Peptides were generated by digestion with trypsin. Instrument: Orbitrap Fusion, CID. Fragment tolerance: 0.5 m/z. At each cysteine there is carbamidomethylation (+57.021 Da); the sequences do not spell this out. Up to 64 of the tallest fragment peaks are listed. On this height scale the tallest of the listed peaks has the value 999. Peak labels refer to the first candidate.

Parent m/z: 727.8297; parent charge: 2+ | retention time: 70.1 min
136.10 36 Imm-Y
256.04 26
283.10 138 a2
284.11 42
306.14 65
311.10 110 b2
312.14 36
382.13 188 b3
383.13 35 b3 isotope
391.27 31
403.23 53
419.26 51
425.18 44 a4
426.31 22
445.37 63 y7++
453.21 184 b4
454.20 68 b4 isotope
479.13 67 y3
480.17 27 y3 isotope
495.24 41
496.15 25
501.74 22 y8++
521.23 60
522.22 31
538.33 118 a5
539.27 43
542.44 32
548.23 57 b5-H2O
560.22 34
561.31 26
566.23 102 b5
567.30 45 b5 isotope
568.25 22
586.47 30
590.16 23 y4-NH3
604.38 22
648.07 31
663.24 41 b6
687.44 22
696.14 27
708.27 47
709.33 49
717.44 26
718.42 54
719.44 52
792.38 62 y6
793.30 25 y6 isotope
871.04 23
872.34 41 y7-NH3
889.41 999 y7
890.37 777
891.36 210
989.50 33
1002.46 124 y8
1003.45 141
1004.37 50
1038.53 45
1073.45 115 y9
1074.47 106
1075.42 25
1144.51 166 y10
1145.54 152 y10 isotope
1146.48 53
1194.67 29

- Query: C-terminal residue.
  Tyrosine, symbol Y.

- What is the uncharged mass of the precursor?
  1453.645 Da, the result of (m/z minus 1.00728) times 2.

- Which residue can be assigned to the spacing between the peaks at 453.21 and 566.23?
  Difference 113.02, in line with leucine or isoleucine (L/I) (residue mass 113.08).

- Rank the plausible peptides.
  FYAALPGQQHCY
ID confidence: 99%

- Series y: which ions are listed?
  y3, y6, y7, y8, y9 and y10.

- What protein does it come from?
  Mediator of RNA polymerase II transcription subunit 1 (MED1, Q15648), residues 363 to 374.

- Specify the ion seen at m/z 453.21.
  m/z 453.21 is b4: the first 4 residues (FYAA), charge 1+.

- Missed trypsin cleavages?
  Zero.